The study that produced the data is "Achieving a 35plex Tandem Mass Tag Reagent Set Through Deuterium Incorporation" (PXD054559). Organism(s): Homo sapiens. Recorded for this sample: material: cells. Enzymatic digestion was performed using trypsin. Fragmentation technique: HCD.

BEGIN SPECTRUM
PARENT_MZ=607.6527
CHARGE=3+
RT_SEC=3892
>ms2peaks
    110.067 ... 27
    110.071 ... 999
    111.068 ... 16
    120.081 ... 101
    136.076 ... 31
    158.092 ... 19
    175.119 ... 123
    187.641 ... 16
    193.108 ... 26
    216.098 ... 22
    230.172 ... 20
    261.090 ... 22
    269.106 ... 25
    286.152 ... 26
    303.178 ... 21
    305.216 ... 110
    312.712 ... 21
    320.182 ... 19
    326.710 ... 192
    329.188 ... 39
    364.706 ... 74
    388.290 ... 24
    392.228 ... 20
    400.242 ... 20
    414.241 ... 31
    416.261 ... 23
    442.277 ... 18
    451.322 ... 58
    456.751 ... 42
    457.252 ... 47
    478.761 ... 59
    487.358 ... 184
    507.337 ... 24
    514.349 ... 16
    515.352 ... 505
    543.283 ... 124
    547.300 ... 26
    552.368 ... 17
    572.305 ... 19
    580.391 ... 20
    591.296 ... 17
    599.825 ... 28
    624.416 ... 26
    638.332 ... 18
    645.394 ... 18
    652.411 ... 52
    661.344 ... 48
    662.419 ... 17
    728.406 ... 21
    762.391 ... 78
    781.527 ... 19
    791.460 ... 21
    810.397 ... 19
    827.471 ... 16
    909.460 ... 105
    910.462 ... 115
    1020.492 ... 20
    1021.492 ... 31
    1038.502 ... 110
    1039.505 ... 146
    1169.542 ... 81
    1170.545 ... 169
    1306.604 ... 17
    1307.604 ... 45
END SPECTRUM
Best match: (tmtpro)-PIHMEFTNMLQR
Conf.: 99%
Chemical formula: C74[13C]7H130N20[15N]2O21S2; Calculated monoisotopic mass: 1819.9398 Da; Intensity explained: 71%; Backbone bonds with an ion: 10 of 11; Protein match: Extracellular sulfatase Sulf-2 (SULF2, Q8IWU5)
Fragment matches: 110.07 = immonium H; 515.35 = b2; 326.71 = b3 2+; 487.36 = a2; 175.12 = y1; 910.46 = y7 iso1; 305.22 = cleaved tag; 1038.50 = y8; 909.46 = y7; 120.08 = immonium F; 1169.54 = y9; 762.39 = y6; 652.41 = b3; 661.34 = y5; 457.25 = b5 2+ iso1; 456.75 = b5 2+; 286.15 = y2-NH3; 624.42 = a3; 547.30 = y4; 269.11 = internal-HM; 416.26 = y3; 261.09 = internal-ME; 216.10 = internal-TN; 303.18 = y2; 1020.49 = y8-H2O; 392.23 = b4 2+; 158.09 = y1-NH3; 1306.60 = y10